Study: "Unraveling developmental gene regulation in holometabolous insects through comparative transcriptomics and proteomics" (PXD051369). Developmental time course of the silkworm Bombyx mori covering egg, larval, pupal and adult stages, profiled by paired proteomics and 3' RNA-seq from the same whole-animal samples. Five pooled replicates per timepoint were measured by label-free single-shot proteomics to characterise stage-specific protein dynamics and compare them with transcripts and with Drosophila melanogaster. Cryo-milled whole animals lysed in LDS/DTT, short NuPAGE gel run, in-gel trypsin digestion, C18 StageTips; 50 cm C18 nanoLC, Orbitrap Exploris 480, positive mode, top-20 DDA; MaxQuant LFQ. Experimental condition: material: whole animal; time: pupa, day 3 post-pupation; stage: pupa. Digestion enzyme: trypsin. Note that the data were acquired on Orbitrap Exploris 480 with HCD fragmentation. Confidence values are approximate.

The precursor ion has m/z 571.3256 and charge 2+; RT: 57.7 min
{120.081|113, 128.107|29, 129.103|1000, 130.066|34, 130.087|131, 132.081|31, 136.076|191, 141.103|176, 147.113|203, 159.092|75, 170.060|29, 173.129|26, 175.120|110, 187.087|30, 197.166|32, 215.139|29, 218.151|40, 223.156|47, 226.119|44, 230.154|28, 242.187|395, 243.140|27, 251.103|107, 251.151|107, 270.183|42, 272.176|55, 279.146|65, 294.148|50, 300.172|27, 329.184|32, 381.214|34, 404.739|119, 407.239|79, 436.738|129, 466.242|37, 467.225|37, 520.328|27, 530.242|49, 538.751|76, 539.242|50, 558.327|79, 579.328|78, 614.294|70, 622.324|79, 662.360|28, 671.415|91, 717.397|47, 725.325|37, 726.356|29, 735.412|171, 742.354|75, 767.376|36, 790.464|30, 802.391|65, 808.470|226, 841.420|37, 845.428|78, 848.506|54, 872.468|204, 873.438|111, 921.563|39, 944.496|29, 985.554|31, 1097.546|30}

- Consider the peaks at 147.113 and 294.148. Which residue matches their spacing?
  The gap amounts to 147.035; the matching residue is methionine (M) with oxidation at residue mass 147.035.

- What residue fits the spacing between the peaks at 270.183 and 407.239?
  Delta = 137.056; match: histidine (H) (residue mass 137.059).

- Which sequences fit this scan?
  (cam)-VIHLTNLM(ox)K (confidence 85%)

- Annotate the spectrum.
  129.10 [a1]; 130.09 [y1-NH3]; 147.11 [y1]; 215.14 [LT internal]; 223.16 [IH-CO internal]; 242.19 [a2]; 251.15 [IH internal]; 270.18 [b2]; 294.15 [y2]; 329.18 [LTN internal]; 404.74 [y7-CH4SO 2+]; 407.24 [b3]; 436.74 [y7 2+]; 466.24 [HLTN internal]; 520.33 [b4]; 558.33 [y5-CH4SO]; 622.32 [y5]; 671.42 [y6-CH4SO]; 717.40 [b6-H2O]; 735.41 [b6]; 808.47 [y7-CH4SO]; 848.51 [b7]; 872.47 [y7]; 985.55 [y8]

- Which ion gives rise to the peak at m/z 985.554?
  The ion y8 gives the peak at m/z 985.554; it corresponds to the last 8 residues (IHLTNLMK), charge 1+.